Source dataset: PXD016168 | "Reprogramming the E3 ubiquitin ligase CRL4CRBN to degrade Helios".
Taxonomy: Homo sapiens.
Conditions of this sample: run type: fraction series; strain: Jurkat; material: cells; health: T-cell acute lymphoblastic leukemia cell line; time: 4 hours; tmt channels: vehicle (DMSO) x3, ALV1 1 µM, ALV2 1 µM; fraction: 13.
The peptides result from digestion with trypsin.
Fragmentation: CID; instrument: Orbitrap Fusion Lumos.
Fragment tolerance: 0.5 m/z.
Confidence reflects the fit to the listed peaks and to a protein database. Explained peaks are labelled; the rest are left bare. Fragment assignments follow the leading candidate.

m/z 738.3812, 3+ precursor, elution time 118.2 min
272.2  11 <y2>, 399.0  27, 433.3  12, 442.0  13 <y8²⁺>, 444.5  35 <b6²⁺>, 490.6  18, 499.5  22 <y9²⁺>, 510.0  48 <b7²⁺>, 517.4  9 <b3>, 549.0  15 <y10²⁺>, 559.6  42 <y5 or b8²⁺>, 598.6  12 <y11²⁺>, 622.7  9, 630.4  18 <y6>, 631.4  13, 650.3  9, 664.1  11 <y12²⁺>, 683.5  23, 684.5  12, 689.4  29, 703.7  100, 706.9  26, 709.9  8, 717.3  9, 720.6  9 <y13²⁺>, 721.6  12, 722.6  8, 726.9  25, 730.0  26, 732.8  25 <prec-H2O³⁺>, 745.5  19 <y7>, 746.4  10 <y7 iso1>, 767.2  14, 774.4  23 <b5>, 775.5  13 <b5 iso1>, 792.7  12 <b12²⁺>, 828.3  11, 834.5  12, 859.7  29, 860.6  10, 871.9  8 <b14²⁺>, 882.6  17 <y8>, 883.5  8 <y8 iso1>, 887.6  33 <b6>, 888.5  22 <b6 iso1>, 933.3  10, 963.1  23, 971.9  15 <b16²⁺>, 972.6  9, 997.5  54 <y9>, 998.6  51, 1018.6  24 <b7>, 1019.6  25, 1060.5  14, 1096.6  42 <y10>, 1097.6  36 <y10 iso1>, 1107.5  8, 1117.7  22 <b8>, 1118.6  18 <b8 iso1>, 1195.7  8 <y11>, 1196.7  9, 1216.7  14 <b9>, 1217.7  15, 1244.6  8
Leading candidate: [TMT6plex]-LSSPC[Carbamidomethyl]IMVVN[Deamidated]HDASSIPR
Conf.: 90%
Mods: a TMT 6/10/11-plex tag on the N-terminus, carbamidomethylation on C5 and deamidation on N10 | Chemical formula: C91[13C]4H158N25[15N]O30S2 | Calculated monoisotopic mass: 2212.1183 Da | Error: +1.6 ppm | Share of listed intensity explained: 52% | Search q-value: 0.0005 | Source protein: RNA cytosine C(5)-methyltransferase NSUN2 (NSUN2, Q08J23) | Position in protein: 231-248 | Residues whose order the peaks leave open: L1-S3, P4-C5, A13-S14, S15-I16, P17-R18